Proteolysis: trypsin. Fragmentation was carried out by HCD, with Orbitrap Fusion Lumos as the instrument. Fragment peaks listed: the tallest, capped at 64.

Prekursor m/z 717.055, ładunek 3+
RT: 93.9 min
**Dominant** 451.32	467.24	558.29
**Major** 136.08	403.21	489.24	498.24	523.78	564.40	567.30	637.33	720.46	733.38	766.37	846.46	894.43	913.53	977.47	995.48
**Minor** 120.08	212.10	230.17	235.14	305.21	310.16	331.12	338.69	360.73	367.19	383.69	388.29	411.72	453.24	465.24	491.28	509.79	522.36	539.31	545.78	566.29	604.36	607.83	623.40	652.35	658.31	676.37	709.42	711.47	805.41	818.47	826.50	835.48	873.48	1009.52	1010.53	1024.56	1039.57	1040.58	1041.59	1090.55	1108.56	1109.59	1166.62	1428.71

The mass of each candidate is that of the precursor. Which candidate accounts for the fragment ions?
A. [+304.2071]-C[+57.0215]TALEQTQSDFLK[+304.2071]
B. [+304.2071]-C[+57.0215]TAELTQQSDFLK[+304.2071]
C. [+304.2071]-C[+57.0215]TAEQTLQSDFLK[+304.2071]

C: [+304.2071]-C[+57.0215]TAEQTLQSDFLK[+304.2071].

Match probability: 0.99
Peak assignments: F immonium at 120.08, whole tag at 305.21, internal QSD at 331.12, y(1) at 451.32, b(1) at 465.24, y(2) at 564.40, b(2) at 566.29, b(3) at 637.33, y(3) at 711.47, b(4) at 766.37, y(4) at 826.50, b(5) at 894.43, y(5) at 913.53, b(6)-H2O at 977.47, b(6) at 995.48, y(6)-NH3 at 1024.56, y(6) at 1041.59, b(7)-H2O at 1090.55, b(7) at 1108.56